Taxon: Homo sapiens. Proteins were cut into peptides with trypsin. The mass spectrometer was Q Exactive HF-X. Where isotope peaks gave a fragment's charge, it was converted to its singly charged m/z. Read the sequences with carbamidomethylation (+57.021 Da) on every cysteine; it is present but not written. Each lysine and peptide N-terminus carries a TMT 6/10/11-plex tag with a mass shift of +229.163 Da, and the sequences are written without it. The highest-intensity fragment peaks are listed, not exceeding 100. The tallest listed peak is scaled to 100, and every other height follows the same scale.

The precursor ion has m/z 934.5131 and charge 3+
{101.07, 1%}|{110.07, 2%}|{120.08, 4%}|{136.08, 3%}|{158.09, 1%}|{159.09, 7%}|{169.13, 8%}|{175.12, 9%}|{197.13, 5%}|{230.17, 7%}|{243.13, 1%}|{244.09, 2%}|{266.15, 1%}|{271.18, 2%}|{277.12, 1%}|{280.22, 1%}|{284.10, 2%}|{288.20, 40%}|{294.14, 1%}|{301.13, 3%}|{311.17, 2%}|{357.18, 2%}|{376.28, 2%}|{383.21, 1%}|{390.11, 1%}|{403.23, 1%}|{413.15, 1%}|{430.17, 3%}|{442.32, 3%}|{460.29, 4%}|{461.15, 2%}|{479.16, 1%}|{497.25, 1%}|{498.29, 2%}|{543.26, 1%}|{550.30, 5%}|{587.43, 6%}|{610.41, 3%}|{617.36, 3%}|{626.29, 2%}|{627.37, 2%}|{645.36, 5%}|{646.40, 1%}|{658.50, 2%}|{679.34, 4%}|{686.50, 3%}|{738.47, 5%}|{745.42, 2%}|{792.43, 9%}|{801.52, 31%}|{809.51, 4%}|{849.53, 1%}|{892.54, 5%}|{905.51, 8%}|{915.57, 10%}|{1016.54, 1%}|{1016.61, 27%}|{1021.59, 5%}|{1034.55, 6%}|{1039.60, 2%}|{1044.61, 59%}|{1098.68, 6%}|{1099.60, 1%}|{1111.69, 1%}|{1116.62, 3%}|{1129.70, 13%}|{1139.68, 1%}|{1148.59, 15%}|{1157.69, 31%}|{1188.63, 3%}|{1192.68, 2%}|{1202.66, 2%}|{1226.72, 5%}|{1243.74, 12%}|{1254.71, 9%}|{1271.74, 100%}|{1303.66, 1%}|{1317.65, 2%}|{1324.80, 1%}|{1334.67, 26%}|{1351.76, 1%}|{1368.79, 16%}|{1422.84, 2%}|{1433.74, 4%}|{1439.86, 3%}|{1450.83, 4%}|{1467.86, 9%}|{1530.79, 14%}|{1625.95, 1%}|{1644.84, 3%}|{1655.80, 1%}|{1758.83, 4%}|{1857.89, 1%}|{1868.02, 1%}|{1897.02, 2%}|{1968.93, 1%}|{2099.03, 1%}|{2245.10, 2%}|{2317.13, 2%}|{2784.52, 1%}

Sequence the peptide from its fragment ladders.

The neutral mass calculated from the precursor m/z 934.5131 and charge 3+ is 2800.517 Da.

y series, read from the C-terminus, starting from water plus a proton (19.018):
y1 175.12: +156.10 = R
y2 288.20: +113.08 = L/I
y3 403.23: +115.03 = D
y4 550.30: +147.07 = F
y5 679.34: +129.04 = E
y6 792.43: +113.09 = L/I
y7 905.51: +113.08 = L/I
y8 1034.55: +129.04 = E
y9 1148.59: +114.04 = N
y10 1334.67: +186.08 = W
y11 1433.74: +99.07 = V
y12 1530.79: +97.05 = P
y13 1644.84: +114.05 = N
Beyond the last y ion, up to the whole peptide (MH+): 1156.68 = residues not identified by this step

The b series is read from the N-terminus and starts from a proton (1.007):
b1 587.43: +586.42 = K(+229.16) with the terminal +229.16
b2 686.50: +99.07 = V
b3 801.52: +115.02 = D
b4 915.57: +114.05 = N
b5 1044.61: +129.04 = E
b6 1157.69: +113.08 = L/I
b7 1271.74: +114.05 = N
b8 1368.79: +97.05 = P
b9 1467.86: +99.07 = V
b ion 1897.02: +429.16 = residues not identified by this step

KVDNELNPVWNEILEFDLR, calculated mass 2800.517 Da, is the peptide that was matched. The ladders do not distinguish L from I.

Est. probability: 99%
Fragment matches: y1 at 175.12, y2 at 288.20, y3 at 403.23, y4 at 550.30, y5 at 679.34, y6 at 792.43, y7 at 905.51, y8 at 1034.55, y9 at 1148.59, y10 at 1334.67, y11 at 1433.74, y12 at 1530.79, y13 at 1644.84, b1 at 587.43, b2 at 686.50, b3 at 801.52, b4 at 915.57, b5 at 1044.61, b6 at 1157.69, b7 at 1271.74, b8 at 1368.79, b9 at 1467.86, b12 at 1897.02, y1-NH3 at 158.09, y2-NH3 at 271.18, y8-H2O at 1016.54, y10-NH3 at 1317.65, b6-H2O at 1139.68, b7-NH3 at 1254.71, b7-H2O^2 at 627.37, b8-NH3 at 1351.76, b9-NH3 at 1450.83, a2 at 658.50, a5 at 1016.61, a6 at 1129.70, a7 at 1243.74, a9 at 1439.86, internal PV-CO at 169.13, internal PV at 197.13, internal EL at 243.13, internal NE at 244.09, internal EF at 277.12, internal WN at 301.13, internal NPV at 311.17, internal NEL at 357.18, internal PVW at 383.21, internal WNE at 430.17, internal NPVW at 497.25, internal WNEI at 543.26, internal PVWNE at 626.29, Imm-F at 120.08, Imm-W at 159.09, intact tag at 230.17